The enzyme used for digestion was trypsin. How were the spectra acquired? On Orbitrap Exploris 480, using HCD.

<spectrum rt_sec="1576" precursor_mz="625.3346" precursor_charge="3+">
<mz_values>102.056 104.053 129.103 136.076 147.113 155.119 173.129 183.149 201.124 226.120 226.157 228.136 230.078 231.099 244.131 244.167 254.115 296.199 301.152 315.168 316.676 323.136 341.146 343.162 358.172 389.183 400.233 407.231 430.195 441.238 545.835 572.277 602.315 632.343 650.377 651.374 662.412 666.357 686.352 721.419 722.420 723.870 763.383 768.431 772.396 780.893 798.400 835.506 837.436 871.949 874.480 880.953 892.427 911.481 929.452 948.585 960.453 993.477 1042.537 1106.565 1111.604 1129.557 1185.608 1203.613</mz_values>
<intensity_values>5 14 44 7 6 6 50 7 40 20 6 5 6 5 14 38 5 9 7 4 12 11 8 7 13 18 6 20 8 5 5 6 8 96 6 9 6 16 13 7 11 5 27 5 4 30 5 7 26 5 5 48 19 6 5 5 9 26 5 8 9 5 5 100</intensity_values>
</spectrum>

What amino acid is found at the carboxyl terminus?
Lysine (K)

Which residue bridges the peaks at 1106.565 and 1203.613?
Spacing 97.048 -> proline (P), residue mass 97.053.

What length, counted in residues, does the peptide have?
The peptide is 16 residues long.

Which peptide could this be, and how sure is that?
LSINDKPITEMPQYPK
Reliability: firm

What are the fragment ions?
imm. E at 102.06 | imm. M at 104.05 | y1-H2O at 129.10 | imm. Y at 136.08 | y1 at 147.11 | a2 at 173.13 | b2 at 201.12 | int PQ at 226.12 | y2-H2O at 226.16 | int IN at 228.14 | int ND at 230.08 | int TE at 231.10 | int DK at 244.13 | y2 at 244.17 | b3-H2O at 296.20 | int SIN at 315.17 | y5++ at 316.68 | int IND at 343.16 | int NDK at 358.17 | int PQY at 389.18 | y3 at 407.23 | int SIND at 430.20 | int PITE at 441.24 | int PITEM at 572.28 | y10++ at 602.32 | y5 at 632.34 | y11++ at 666.36 | y12++ at 723.87 | y6 at 763.38 | b7 at 768.43 | y13++ at 780.89 | y14++ at 837.44 | y15-H2O++ at 871.95 | y15++ at 880.95 | y7 at 892.43 | y8 at 993.48 | y9 at 1106.57 | b10 at 1111.60 | y10-H2O at 1185.61 | y10 at 1203.61
Probably co-isolated: SAAALLAHLPAGR [z=2] - b4 at 301.15 | y4 at 400.23 | y6 at 650.38 | y7 at 721.42